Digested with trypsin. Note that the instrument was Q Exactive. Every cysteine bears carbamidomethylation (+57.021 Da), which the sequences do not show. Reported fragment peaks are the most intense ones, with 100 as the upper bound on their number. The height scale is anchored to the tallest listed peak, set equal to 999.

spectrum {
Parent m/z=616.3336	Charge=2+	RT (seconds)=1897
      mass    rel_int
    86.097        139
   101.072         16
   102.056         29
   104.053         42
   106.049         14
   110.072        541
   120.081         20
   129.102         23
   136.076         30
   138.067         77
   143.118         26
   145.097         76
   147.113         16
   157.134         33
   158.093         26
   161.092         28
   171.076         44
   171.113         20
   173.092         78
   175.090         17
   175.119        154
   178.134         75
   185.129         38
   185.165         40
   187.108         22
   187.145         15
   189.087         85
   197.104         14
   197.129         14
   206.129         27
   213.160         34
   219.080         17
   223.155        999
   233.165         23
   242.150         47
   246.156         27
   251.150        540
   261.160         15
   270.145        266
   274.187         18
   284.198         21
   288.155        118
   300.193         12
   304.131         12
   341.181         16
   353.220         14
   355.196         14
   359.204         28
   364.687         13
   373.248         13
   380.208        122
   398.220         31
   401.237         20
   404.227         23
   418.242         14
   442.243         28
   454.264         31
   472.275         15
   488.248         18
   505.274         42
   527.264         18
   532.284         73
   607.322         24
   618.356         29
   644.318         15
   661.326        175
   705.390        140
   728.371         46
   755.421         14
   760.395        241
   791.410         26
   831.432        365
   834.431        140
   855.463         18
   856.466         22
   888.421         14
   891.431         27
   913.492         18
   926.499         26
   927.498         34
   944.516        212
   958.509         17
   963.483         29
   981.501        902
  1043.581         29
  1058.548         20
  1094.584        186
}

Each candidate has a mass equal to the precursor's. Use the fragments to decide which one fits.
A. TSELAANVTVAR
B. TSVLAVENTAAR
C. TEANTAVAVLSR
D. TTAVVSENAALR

Select B (TSVLAVENTAAR). The b and y ions that match come to 5 for A, 13 for B, 1 for C and 3 for D.

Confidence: very strong
Fragment ions: y1+ 175.12, y2+ 246.16, y4+ 418.24, y5+ 532.28, y6+ 661.33, y7+ 760.40, y8+ 831.43, y9+ 944.52, y10+ 1043.58, b2+ 189.09, b3+ 288.16, b4+ 401.24, b5+ 472.28, y1-NH3+ 158.09, y9-H2O+ 926.50, y9-NH3+ 927.50, b2-H2O+ 171.08, b3-H2O+ 270.15, b5-H2O+ 454.26, a2+ 161.09, a4+ 373.25, int(VLA) 284.20, int(SVL) 300.19, L/I immonium 86.10, E immonium 102.06